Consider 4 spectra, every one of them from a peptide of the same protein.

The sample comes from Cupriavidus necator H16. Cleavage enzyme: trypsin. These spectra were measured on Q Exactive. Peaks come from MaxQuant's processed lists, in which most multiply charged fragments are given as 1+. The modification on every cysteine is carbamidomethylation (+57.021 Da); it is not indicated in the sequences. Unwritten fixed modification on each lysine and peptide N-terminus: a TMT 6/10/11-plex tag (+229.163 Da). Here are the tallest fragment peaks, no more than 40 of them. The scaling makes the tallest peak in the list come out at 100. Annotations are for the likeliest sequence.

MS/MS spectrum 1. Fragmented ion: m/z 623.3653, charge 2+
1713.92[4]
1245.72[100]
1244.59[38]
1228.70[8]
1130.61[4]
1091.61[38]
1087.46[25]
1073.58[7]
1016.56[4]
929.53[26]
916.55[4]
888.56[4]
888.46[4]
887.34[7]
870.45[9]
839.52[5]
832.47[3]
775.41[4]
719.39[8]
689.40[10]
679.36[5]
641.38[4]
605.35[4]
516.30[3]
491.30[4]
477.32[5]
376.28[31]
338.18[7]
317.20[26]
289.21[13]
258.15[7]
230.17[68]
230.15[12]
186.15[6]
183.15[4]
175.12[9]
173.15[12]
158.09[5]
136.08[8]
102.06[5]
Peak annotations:
p	1245.72
tag ion	230.17
y1	376.28
y6	929.53
b1	317.20
a1	289.21
b6	870.45
y4	719.39
y2	491.30
y3	605.35
b4	641.38
y5	832.47
Plausible peptides:
1. SPLNNDK (0.99)

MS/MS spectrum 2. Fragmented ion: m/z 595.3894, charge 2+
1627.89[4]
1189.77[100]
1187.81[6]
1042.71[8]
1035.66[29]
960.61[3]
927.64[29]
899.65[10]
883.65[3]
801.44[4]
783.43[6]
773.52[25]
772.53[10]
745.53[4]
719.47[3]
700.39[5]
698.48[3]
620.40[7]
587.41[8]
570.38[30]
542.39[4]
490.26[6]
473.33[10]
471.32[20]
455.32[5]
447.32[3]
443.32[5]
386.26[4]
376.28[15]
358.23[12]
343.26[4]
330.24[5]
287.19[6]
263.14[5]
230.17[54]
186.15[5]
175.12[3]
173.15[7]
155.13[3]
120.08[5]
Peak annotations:
p	1189.77
tag ion	230.17
b4	570.38
b5	927.64
b3	471.32
b2	358.23
a5	899.65
y3	620.40
b1	287.19
a3	443.32
y2	263.14
a2	330.24
b5-H2O(2+)	455.32
imm F	120.08
a4	542.39
y4	719.47
Plausible peptides:
1. GALVKPF (0.98)

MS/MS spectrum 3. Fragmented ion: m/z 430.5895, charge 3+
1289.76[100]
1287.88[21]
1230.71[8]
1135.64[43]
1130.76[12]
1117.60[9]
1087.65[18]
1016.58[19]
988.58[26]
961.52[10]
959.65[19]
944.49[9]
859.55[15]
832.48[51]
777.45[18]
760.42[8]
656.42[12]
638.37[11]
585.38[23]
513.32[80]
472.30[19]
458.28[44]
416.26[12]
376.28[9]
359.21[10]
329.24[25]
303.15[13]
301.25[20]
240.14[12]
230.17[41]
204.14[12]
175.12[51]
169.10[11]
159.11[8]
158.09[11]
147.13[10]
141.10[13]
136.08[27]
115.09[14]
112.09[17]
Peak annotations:
p	1289.76
y5	513.32
y7	832.48
y1	175.12
b2	458.28
tag ion	230.17
imm Y	136.08
a7	988.58
b1	329.24
a1	301.25
b7	1016.58
b4	777.45
imm R-NH3	112.09
int. PA-CO	141.10
y4	416.26
int. PAA	240.14
y1-NH3	158.09
int. PA	169.10
y8	961.52
y8-NH3	944.49
b4-NH3	760.42
Plausible peptides:
1. VEYRPAAVR (0.99)

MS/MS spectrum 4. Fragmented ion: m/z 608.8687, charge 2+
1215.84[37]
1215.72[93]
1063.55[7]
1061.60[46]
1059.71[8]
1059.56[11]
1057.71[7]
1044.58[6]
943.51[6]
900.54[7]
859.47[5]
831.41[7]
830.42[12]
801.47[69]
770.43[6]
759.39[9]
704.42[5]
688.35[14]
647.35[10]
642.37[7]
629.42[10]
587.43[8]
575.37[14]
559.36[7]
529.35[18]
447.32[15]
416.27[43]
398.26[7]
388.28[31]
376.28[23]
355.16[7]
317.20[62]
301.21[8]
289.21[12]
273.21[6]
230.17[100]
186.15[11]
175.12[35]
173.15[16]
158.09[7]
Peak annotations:
tag ion	230.17
y5	801.47
b1	317.20
b2	416.27
a2	388.28
y1	376.28
y2	447.32
y3	575.37
a1	289.21
y6	900.54
b4	642.37
b2-H2O	398.26
int. PEQ	355.16
b5	770.43
y4	704.42
Plausible peptides:
1. SVPEQAK (0.99)

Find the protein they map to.
Periplasmic chaperone PpiD (H16_A1499, Q0KBJ0).

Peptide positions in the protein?
SVPEQAK (228-234), GALVKPF (338-344), SPLNNDK (449-455), VEYRPAAVR (488-496).

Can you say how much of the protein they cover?
The peptides include 30 of the 644 residues of the protein (5%).